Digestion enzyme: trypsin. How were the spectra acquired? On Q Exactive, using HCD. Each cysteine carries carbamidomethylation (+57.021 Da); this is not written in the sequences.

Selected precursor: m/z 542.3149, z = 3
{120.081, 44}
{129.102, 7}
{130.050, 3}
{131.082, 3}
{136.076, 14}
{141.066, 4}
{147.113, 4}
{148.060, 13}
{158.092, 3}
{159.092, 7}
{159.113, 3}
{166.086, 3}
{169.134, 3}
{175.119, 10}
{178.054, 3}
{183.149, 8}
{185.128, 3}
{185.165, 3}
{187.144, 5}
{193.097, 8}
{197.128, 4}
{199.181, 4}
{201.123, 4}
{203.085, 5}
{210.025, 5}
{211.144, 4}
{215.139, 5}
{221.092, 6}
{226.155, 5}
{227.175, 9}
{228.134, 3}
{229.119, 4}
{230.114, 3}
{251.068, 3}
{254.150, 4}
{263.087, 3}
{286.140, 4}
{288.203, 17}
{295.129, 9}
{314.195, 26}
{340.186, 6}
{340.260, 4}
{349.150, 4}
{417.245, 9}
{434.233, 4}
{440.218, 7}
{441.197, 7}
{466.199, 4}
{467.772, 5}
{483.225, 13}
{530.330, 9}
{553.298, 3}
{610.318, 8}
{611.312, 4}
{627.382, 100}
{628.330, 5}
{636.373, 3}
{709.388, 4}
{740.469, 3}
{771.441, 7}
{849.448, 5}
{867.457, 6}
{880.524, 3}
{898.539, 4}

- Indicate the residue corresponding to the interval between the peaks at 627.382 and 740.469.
  Delta = 113.087; match: leucine or isoleucine (L/I) (residue mass 113.084).

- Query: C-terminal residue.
  R (arginine).

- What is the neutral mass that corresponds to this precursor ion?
  From (m/z − 1.00728) × 3 we get 1623.923 Da.

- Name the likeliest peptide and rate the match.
  QTIDLGVGTIPLEIR (secure, 99%)

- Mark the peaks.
  175.119: y1, 288.203: y2, 417.245: y3, 530.330: y4, 627.382: y5, 314.195: y5++, 740.469: y6, 898.539: y8, 230.114: b2, 628.330: b6, 158.092: y1-NH3, 880.524: y8-H2O, 440.218: b4-H2O, 441.197: b4-NH3, 553.298: b5-H2O, 610.318: b6-H2O, 709.388: b7-H2O, 867.457: b9-H2O, 183.149: internal IP-CO, 187.144: internal TI-CO, 197.128: internal TI-H2O, 201.123: internal ID-CO, 211.144: internal IP, 215.139: internal TI, 229.119: internal ID, 286.140: internal DLG, 340.186: internal PLE